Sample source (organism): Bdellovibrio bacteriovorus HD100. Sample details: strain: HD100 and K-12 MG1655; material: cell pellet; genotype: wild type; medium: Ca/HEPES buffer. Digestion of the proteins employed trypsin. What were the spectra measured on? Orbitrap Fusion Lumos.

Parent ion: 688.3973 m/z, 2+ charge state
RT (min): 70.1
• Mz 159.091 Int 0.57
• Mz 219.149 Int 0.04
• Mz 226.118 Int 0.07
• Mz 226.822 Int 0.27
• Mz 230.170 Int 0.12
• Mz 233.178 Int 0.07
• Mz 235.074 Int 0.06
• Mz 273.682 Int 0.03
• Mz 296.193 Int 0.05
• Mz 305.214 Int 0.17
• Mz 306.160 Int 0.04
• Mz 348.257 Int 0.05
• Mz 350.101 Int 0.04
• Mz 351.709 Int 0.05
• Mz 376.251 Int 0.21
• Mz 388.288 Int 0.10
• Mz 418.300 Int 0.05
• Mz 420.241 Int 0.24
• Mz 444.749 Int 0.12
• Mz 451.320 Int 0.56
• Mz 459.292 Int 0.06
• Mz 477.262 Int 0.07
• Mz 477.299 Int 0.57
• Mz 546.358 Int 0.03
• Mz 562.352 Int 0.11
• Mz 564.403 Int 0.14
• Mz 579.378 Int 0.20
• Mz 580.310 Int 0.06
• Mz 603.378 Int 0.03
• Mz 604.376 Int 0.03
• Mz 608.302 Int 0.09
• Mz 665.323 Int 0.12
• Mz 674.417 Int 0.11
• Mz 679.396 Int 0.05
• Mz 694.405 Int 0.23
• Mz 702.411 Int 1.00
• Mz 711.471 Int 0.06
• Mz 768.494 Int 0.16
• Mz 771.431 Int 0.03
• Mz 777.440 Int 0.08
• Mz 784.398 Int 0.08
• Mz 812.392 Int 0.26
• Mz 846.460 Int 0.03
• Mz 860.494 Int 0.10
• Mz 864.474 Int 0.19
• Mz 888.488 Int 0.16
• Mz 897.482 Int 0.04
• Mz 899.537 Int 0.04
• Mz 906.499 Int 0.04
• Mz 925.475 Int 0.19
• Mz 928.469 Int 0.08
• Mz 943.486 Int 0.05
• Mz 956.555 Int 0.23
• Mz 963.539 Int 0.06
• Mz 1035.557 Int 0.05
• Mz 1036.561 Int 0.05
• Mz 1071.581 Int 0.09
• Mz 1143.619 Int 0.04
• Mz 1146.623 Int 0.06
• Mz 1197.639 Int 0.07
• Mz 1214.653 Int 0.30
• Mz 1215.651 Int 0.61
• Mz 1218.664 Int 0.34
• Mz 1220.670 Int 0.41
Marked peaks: y1 +K[+304.2071] at 451.32, y2 +L at 564.40, y3 +F at 711.47, y4 +G at 768.49, y5 +M at 899.54, y6 +G at 956.56, b1 +[+304.2071]-D at 420.24, b2 +G at 477.26, b3 +M at 608.30, b4 +G at 665.32, b5 +F at 812.39, b6 +L at 925.48, a3 at 580.31, a5 at 784.40, a6 at 897.48, precursor-H2O²⁺ at 679.40, intact tag at 305.21
Likeliest peptide: [+304.2071]-DGMGFLK[+304.2071] (0.99)
PTMs: a TMTpro tag on the N-terminus and a TMTpro tag on K7 | Formula: C50[13C]14H104N10[15N]4O16S | Precursor mass error: -1.9 ppm | Intensity explained: 26% | Backbone bonds with an ion: 6 of 6 | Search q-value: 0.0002 | Source protein: VWFA domain-containing protein (batB, Q6MJI4) | Protein positions: 244-250 | Order not fixed by the main ion series: none
Likely also present: [+304.2071]-ATPQWFVSM[+15.9949]DQK[+304.2071], 3+, precursor 688.04. Ions: b2 at 477.30, y2 at 579.38, y3 at 694.41, b4 at 702.41, b5 at 888.49, y5 at 928.47, b6 at 1035.56